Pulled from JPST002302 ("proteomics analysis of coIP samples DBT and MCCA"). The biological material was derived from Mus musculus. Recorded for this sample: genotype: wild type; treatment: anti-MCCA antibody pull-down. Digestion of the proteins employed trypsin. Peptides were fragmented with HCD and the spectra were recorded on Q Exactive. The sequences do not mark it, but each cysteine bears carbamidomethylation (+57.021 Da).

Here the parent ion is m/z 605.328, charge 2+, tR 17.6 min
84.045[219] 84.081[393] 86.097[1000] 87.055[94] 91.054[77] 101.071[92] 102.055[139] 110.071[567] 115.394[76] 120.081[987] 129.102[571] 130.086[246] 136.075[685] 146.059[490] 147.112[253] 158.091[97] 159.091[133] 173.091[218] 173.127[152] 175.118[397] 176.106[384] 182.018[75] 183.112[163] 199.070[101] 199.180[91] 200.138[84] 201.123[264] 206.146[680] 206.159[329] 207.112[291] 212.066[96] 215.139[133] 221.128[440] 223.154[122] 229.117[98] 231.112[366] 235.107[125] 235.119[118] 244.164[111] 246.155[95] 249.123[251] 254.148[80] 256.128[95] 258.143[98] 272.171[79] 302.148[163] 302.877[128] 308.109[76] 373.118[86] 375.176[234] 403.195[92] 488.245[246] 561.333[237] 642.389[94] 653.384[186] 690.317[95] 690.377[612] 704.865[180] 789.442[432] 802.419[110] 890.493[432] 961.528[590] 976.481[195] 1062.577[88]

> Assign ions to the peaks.
imm(E-H2O) at 84.05 | imm(L/I) at 86.10 | imm(E) at 102.06 | imm(F) at 120.08 | y(1)-NH3 at 158.09 | y(1) at 175.12 | a(2) at 221.13 | b(2)-H2O at 231.11 | y(2) at 246.16 | b(2) at 249.12 | b(3)-H2O at 302.15 | b(4)-H2O at 403.20 | y(5) at 561.33 | y(6) at 690.38 | y(7) at 789.44 | y(8) at 890.49 | y(9) at 961.53 | y(10) at 1062.58

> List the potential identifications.
FTATVETTIAR, probability 99%